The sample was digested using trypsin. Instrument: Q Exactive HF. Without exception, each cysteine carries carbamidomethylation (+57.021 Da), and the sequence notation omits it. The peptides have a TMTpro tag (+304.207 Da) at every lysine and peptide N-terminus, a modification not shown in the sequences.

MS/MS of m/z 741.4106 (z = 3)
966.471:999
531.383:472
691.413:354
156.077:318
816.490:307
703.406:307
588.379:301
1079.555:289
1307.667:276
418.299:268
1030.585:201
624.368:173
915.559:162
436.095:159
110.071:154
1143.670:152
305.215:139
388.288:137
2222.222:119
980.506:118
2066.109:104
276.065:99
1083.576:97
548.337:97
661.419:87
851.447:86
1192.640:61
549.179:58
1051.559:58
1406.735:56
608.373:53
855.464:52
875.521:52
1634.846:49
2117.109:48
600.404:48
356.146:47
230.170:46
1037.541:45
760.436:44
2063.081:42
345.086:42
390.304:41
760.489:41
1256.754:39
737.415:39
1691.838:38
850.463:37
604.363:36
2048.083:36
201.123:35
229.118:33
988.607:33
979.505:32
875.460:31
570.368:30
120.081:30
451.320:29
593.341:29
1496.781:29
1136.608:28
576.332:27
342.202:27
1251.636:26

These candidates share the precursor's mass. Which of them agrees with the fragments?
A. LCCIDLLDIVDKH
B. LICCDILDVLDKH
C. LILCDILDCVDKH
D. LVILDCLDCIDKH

B

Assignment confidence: 0.99
Assignments: 156.077 (y1); 588.379 (y2); 703.406 (y3); 816.490 (y4); 915.559 (y5); 1030.585 (y6); 1143.670 (y7); 1256.754 (y8); 1691.838 (y11); 418.299 (b1); 531.383 (b2); 691.413 (b3); 851.447 (b4); 966.471 (b5); 1079.555 (b6); 1192.640 (b7); 1307.667 (b8); 1406.735 (b9); 1634.846 (b11); 570.368 (y2-H2O); 390.304 (a1); 1051.559 (a6); 2222.222 (precursor); 201.123 (int(DI-CO)); 229.118 (int(DI)); 276.065 (int(CD)); 342.202 (int(DIL)); 436.095 (int(CCD)); 548.337 (int(DK)); 549.179 (int(ICCD)); 661.419 (int(LDK)); 760.489 (int(VLDK)); 110.071 (immonium H); 305.215 (tag ion)